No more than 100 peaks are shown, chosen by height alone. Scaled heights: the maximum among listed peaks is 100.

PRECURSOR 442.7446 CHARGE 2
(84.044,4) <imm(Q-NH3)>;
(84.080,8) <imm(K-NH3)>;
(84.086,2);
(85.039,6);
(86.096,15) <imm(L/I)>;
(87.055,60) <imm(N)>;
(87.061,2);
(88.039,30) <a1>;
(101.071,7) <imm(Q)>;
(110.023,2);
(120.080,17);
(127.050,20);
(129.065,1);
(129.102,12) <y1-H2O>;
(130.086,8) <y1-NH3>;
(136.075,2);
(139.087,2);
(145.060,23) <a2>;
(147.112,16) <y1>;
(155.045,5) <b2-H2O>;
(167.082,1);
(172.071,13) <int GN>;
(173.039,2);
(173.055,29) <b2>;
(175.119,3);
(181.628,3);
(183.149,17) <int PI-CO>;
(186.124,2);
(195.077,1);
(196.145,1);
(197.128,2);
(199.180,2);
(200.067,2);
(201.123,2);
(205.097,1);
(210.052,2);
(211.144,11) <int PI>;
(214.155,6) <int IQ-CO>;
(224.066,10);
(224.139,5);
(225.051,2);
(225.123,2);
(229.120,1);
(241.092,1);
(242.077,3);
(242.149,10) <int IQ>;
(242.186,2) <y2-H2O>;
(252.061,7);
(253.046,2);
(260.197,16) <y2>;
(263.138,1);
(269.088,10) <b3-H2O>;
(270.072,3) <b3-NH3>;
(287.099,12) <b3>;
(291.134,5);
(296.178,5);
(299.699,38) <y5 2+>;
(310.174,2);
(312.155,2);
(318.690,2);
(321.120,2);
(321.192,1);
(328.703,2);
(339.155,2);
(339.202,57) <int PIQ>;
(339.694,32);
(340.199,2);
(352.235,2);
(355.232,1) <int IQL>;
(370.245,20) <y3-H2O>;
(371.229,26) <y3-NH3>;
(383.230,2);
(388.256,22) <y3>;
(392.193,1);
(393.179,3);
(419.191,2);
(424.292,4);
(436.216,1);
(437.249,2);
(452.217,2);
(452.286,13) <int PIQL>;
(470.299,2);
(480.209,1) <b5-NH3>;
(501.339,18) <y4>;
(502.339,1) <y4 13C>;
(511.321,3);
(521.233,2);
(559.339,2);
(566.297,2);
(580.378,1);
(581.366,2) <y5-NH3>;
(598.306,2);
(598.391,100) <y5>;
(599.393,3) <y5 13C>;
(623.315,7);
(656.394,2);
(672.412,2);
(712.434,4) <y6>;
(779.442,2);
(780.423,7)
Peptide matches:
#1 DGNPIQLK	0.99
Monoisotopic mass: 883.4763 Da | Precursor mass error: -1.9 ppm | Explained intensity: 74% | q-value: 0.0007 | Residues whose order the peaks leave open: D1-G2

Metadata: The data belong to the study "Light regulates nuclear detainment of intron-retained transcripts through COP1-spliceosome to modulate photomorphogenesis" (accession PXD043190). Sample organism: Arabidopsis thaliana. The sample: genotype: DCS3 overexpression (HA tag); treatment: immunoprecipitation bait DCS3 (HA tag). The protease here was trypsin. Fragmentation by HCD; spectra measured on Orbitrap Fusion.